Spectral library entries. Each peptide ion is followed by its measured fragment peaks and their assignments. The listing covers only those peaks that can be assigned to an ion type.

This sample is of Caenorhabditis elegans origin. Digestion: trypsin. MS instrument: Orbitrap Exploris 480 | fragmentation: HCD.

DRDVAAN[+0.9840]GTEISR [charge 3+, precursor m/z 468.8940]
175.118 : 329 y1
262.149 : 214 y2
322.669 : 211 y6-H2O 2+
375.232 : 405 y3
380.183 : 173 y7-H2O 2+
387.160 : 156 b3
460.230 : 242 y9 2+
486.227 : 496 b4
504.276 : 405 y4
529.267 : 215 a5
557.266 : 999 b5
600.310 : 176 a6
605.317 : 212 y5
628.299 : 461 b6
644.334 : 205 y6-H2O
662.341 : 236 y6
759.352 : 352 y7-H2O
777.374 : 380 y7
830.396 : 187 y8-H2O
Confidence in the match: confident, 99%

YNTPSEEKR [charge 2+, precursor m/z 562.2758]
136.075 : 579 immonium Y
175.118 : 132 y1
188.103 : 32 int NT-CO
216.097 : 65 int NT
250.117 : 61 a2
261.086 : 102 b2-NH3
278.112 : 517 b2
303.213 : 127 y2
324.665 : 18 y5 2+
351.162 : 15 a3
361.149 : 21 b3-H2O
362.131 : 25 b3-NH3
364.189 : 19 y6-H2O 2+
373.193 : 216 y6 2+
379.158 : 117 b3
414.712 : 254 y7-H2O 2+
423.716 : 184 y7 2+
432.255 : 26 y3
443.174 : 17 int PSEE
471.734 : 84 y8-H2O 2+
480.737 : 43 y8 2+
553.260 : 154 prec-H2O 2+
571.273 : 19 int PSEEK
648.329 : 123 y5
727.370 : 18 y6-H2O
745.380 : 999 y6
828.411 : 19 y7-H2O
846.427 : 291 y7
942.461 : 15 y8-H2O
943.449 : 29 y8-NH3
960.476 : 99 y8
Confidence in the match: probable, 90%

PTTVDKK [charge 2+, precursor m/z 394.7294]
129.102 : 761 y1-H2O
130.086 : 239 y1-NH3
147.112 : 405 y1
171.112 : 671 a2
173.127 : 70 int TV-CO
181.097 : 117 b2-H2O
185.090 : 35 int TT-H2O
199.107 : 423 b2
201.122 : 57 int TV
203.101 : 73 int TT
244.128 : 295 int DK
257.196 : 131 y2-H2O
258.180 : 35 y2-NH3
275.206 : 856 y2
282.143 : 194 b3-H2O
298.139 : 28 int TVD-H2O
300.155 : 119 b3
316.148 : 115 int TVD
343.197 : 58 int VDK
371.229 : 34 a4
372.223 : 30 y3-H2O
381.215 : 60 b4-H2O
385.723 : 141 prec-H2O 2+
386.216 : 57 prec-NH3 2+
390.234 : 183 y3
399.222 : 35 b4
417.196 : 106 int TTVD
444.245 : 35 int TVDK
489.302 : 156 y4
514.248 : 309 b5
572.338 : 80 y5-H2O
590.348 : 702 y5
642.346 : 28 b6
673.381 : 112 y6-H2O
691.395 : 999 y6
Confidence in the match: confident, 99%